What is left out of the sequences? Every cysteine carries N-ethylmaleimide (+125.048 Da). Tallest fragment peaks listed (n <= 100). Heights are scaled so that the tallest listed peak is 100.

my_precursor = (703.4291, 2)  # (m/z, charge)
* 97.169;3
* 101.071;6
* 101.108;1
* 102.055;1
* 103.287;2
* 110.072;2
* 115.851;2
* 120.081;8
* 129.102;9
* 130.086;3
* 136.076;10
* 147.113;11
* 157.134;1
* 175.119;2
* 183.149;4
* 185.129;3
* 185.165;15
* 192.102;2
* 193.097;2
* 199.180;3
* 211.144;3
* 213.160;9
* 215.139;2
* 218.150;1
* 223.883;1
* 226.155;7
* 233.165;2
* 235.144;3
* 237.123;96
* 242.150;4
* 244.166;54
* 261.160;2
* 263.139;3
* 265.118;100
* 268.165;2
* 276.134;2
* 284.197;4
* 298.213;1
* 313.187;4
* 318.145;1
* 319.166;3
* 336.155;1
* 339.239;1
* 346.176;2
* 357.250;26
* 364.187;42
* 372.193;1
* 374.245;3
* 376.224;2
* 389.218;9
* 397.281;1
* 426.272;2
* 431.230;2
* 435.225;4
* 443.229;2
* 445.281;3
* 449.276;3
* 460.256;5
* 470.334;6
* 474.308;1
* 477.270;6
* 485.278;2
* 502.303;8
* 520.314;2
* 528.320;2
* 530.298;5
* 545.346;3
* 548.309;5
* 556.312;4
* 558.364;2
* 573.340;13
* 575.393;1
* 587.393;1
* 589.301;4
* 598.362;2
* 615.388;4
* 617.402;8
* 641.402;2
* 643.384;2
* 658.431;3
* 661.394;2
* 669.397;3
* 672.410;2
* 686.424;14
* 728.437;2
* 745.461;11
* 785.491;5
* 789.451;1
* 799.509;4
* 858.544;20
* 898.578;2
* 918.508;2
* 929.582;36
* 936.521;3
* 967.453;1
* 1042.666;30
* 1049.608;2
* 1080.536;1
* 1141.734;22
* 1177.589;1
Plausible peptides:
1. TYVIALQFLLPK (prob. 99%)
Elemental formula: C70H112N14O16
Monoisotopic mass: 1404.8381 Da
Precursor mass error: +4.0 ppm
Explained intensity: 84%
Bonds covered: 10 of 11
Protein: E3 ubiquitin-protein ligase listerin (Ltn1, Q9VW09)
Organism: Drosophila melanogaster
Observed mass: 1404.844 Da
Order taken from the database: T1-Y2
Assigned peaks: 101.071 (imm(Q)); 101.108 (imm(K)); 120.081 (imm(F)); 129.102 (y1-H2O); 130.086 (y1-NH3); 136.076 (imm(Y)); 147.113 (y1); 157.134 (internal IA-CO); 183.149 (internal LP-CO); 185.129 (internal IA); 185.165 (internal VI-CO); 211.144 (internal LP); 213.160 (internal VI); 226.155 (y2-H2O); 233.165 (internal FL-CO); 235.144 (internal YV-CO); 237.123 (a2); 242.150 (internal LQ); 244.166 (y2); 261.160 (internal FL); 263.139 (internal YV); 265.118 (b2); 276.134 (internal QF); 284.197 (internal VIA); 298.213 (internal IAL); 313.187 (internal ALQ); 339.239 (y3-H2O); 346.176 (b3-H2O); 357.250 (y3); 364.187 (b3); 374.245 (internal FLL); 376.224 (internal YVI); 389.218 (internal LQF); 397.281 (internal VIAL); 426.272 (internal IALQ); 449.276 (a4); 460.256 (internal ALQF); 470.334 (y4); 477.270 (b4); 502.303 (internal LQFL); 520.314 (a5); 530.298 (b5-H2O); 548.309 (b5); 617.402 (y5); 643.384 (b6-H2O); 661.394 (b6); 728.437 (y6-NH3); 745.461 (y6); 789.451 (b7); 858.544 (y7); 918.508 (b8-H2O); 929.582 (y8); 936.521 (b8); 1042.666 (y9); 1049.608 (b9); 1141.734 (y10)

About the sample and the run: Organism of origin: Drosophila melanogaster. Sample conditions: strain: S2R+; material: cells; genotype: control knockdown (lacZ dsRNA). The peptides result from digestion with trypsin. Peptides were fragmented with HCD and the spectra were recorded on Q Exactive Plus.